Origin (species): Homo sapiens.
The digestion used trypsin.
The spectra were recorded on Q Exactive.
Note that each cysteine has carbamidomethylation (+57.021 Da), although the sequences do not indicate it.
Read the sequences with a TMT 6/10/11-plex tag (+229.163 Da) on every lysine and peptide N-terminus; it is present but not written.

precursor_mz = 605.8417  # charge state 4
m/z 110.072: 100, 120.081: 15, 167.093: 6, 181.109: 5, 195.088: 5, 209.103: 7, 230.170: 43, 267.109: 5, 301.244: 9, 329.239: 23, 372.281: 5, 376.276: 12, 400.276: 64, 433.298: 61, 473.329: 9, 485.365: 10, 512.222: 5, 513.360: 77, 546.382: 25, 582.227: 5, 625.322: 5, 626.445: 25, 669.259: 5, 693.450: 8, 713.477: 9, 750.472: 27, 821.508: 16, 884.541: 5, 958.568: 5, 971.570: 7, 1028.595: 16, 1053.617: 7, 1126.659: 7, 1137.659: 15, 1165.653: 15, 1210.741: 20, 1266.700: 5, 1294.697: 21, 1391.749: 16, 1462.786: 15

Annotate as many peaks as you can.
110.072 [H immonium], 120.081 [F immonium], 167.093 [internal GH-CO], 181.109 [internal AH-CO], 195.088 [internal GH], 209.103 [internal AH], 230.170 [tag ion], 267.109 [internal HE], 301.244 [a1+], 329.239 [b1+], 372.281 [a2+], 376.276 [y1+], 400.276 [b2+], 433.298 [y2+], 485.365 [a3+], 513.360 [b3+], 546.382 [y3+], 626.445 [b4+], 693.450 [y4+], 713.477 [b5+], 750.472 [y5+], 821.508 [y6+], 884.541 [b8+], 958.568 [y7+], 971.570 [b9+], 1028.595 [b10+], 1126.659 [y9+], 1137.659 [a11+], 1165.653 [b11+], 1266.700 [a12+], 1294.697 [b12+], 1391.749 [b13+], 1462.786 [b14+]

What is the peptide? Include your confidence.
VALLSGGGSGHEPAHAGFIGK
Posterior probability: 99%
Could also be: none found

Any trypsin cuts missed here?
None.

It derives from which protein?
Triokinase/FMN cyclase (TKFC, Q3LXA3), residues 49 to 69.

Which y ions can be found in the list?
y1, y2, y3, y4, y5, y6, y7 and y9.

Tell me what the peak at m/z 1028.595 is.
Peak m/z 1028.595 -> b10+: the first 10 residues (VALLSGGGSG), charge 1+.